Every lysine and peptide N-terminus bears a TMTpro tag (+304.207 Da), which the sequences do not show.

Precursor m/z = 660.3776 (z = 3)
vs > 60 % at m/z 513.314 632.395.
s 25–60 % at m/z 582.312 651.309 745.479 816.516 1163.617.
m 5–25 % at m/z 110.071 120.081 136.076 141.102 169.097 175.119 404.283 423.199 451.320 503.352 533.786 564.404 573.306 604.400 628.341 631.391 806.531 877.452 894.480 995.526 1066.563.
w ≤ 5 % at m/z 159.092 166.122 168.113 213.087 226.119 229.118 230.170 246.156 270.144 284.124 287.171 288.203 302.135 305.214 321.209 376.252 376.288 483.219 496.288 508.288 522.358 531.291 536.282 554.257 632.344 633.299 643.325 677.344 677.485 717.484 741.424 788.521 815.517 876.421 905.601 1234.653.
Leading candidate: VVEIAPATH[Oxidation]LDPQLR
Estimated confidence: 0.75
Precursor neutral mass: 1978.111 Da
Interpreted peaks: 110.071 is H immonium, 141.102 is internal AP-CO, 169.097 is internal AP, 175.119 is y1, 213.087 is internal DP, 226.119 is internal PQ, 229.118 is internal VE, 270.144 is internal PAT, 288.203 is y2, 305.214 is tag ion, 376.288 is a1, 404.283 is b1, 423.199 is internal PATH[Oxidation], 483.219 is internal TH[Oxidation]LD, 496.288 is y4-NH3, 503.352 is b2, 513.314 is y4, 533.786 is y9²⁺, 536.282 is internal PATH[Oxidation]L, 573.306 is y10-H2O²⁺, 582.312 is y10²⁺, 604.400 is a3, 628.341 is y5, 632.395 is b3, 651.309 is internal PATH[Oxidation]LD, 717.484 is a4, 741.424 is y6, 745.479 is b4, 788.521 is a5, 816.516 is b5, 877.452 is y7-NH3, 894.480 is y7, 995.526 is y8, 1066.563 is y9, 1163.617 is y10, 1234.653 is y11

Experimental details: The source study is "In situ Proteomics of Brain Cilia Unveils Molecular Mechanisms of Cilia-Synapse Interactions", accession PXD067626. The biological material was derived from Mus musculus. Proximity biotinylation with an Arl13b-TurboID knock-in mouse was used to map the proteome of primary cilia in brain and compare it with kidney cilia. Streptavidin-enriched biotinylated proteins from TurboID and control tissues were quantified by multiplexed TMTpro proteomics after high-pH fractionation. Recorded for this sample: extract: streptavidin-enriched biotinylated proteins; fraction: fraction 4. For digestion, trypsin was used. Acquired with HCD fragmentation.